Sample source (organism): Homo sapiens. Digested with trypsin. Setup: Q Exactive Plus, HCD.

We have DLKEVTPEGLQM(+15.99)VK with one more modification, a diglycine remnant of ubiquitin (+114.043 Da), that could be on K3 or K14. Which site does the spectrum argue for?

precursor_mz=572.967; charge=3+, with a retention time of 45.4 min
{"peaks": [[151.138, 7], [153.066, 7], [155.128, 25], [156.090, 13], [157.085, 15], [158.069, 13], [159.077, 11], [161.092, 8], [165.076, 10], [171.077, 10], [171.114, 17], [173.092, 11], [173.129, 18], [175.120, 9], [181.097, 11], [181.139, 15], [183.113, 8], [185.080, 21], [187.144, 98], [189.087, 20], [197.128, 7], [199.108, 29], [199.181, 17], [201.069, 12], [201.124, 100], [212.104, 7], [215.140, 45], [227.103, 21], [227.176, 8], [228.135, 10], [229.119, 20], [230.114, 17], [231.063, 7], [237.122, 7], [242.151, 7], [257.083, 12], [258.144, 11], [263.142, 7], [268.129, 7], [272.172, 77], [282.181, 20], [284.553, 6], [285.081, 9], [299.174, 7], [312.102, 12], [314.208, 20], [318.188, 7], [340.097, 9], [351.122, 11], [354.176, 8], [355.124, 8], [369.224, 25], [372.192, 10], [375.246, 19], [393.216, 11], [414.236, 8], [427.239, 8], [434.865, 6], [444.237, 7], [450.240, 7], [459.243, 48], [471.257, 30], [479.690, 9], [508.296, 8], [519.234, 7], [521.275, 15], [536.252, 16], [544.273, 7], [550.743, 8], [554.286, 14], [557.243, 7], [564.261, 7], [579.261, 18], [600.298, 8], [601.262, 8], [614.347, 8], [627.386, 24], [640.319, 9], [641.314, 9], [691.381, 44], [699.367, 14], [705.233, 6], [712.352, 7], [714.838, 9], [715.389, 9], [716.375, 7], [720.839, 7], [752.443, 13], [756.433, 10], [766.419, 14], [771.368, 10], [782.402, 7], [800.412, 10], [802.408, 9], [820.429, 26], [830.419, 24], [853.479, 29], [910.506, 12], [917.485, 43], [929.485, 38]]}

Looking at y8^2+ at 459.243, y6 at 691.381 and y8 at 917.485, the match is with K3, not with K14. It sits on K3: DLK(+114.04)EVTPEGLQM(+15.99)VK.

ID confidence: near certain, 99%
Explained peaks:
- 201.124: a2
- 459.243: y8^2+
- 691.381: y6
- 917.485: y8
- 471.257: b3
- 853.479: y8-CH4SO
- 820.429: y7
- 627.386: y6-CH4SO
- 229.119: b2
- 521.275: y4
- 699.367: b5
- 393.216: y3
- 800.412: b6
- 802.408: y7-H2O
- 427.239: y8-CH4SO^2+
- 600.298: b4
- 299.174: internal-GLQ
- 450.240: y8-H2O^2+
- 782.402: b6-H2O